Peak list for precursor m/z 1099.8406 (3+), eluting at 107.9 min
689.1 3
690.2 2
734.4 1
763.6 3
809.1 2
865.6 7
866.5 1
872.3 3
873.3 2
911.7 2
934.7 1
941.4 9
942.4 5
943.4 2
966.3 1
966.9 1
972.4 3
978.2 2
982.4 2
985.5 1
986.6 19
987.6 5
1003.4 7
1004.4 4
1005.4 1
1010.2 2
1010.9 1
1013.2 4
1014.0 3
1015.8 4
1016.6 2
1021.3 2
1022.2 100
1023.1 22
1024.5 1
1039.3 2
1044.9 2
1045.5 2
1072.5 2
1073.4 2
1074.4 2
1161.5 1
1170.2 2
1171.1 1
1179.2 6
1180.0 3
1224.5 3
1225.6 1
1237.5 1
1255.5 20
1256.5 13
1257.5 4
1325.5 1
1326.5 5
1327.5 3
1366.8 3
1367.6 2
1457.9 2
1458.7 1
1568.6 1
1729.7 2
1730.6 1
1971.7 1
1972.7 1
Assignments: y8 (941.4), y11 (1255.5), y12 (1326.5), b8 (1224.5), b14++ (986.6), b15++ (1022.2), b18++ (1179.2), b21++ (1366.8), b18-H2O++ (1170.2), y8 13C (942.4), b8 13C (1225.6), y11 13C (1256.5), y12 13C (1327.5)
Best match: (tmtpro)-GFSQEELETC(cam)MINQAPGC(cam)PDYSILSF
Certainty: good, 90%
Other possibilities: none
Mods: a TMTpro tag on the N-terminus, carbamidomethylation on C10 and carbamidomethylation on C18
Molecular formula: C137[13C]7H218N32[15N]2O48S3
Matched intensity: 59%
Observed mass: 3296.500 Da
Specificity: one end was not made by the enzyme
Residues the ladder does not order: G1-E8, T9-Q14, P16-C18, P19-Y21, S22-F26

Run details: Species sampled: Homo sapiens. Recorded for this sample: material: retina (macular punch inferior to fovea); mixed in multiplex: post-mortem interval 12 h and 18 h, 7 donors; fraction: high pH fraction 24% acetonitrile. Digest: trypsin. The instrument was Orbitrap Eclipse, and the fragmentation method was CID. Fragment m/z values are accurate only to about 0.5.